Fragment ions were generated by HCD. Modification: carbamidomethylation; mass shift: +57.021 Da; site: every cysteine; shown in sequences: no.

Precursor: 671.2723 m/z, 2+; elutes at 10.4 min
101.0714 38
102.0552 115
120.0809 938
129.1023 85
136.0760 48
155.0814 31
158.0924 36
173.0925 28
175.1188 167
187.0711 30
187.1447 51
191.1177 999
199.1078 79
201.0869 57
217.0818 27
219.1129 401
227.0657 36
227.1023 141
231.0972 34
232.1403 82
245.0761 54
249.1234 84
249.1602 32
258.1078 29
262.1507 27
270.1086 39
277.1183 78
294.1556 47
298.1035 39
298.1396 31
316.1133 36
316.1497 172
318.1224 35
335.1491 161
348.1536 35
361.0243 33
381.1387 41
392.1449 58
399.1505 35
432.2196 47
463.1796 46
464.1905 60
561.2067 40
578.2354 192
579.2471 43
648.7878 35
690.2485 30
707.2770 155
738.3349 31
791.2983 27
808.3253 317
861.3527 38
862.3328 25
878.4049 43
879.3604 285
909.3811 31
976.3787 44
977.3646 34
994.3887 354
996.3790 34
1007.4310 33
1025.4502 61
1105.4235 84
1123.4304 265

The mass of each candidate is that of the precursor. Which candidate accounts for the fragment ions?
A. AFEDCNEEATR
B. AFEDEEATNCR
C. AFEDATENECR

Option C: AFEDATENECR.

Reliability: 99%
Fragment annotation: 102.0552 -> immonium E, 120.0809 -> immonium F, 155.0814 -> int AT-H2O, 158.0924 -> y1-NH3, 173.0925 -> int AT, 175.1188 -> y1, 187.0711 -> int DA, 191.1177 -> a2, 217.0818 -> int ED-CO, 219.1129 -> b2, 227.0657 -> int ED-H2O, 231.0972 -> int TE, 245.0761 -> int ED, 249.1234 -> int FE-CO, 277.1183 -> int FE, 298.1035 -> int EDA-H2O, 316.1133 -> int EDA, 318.1224 -> y2-NH3, 335.1491 -> y2, 348.1536 -> b3, 392.1449 -> int FED, 463.1796 -> b4, 464.1905 -> y3, 561.2067 -> y4-NH3, 578.2354 -> y4, 690.2485 -> y5-NH3, 707.2770 -> y5, 791.2983 -> y6-NH3, 808.3253 -> y6, 861.3527 -> y7-H2O, 862.3328 -> y7-NH3, 879.3604 -> y7, 976.3787 -> y8-H2O, 977.3646 -> y8-NH3, 994.3887 -> y8, 1105.4235 -> y9-H2O, 1123.4304 -> y9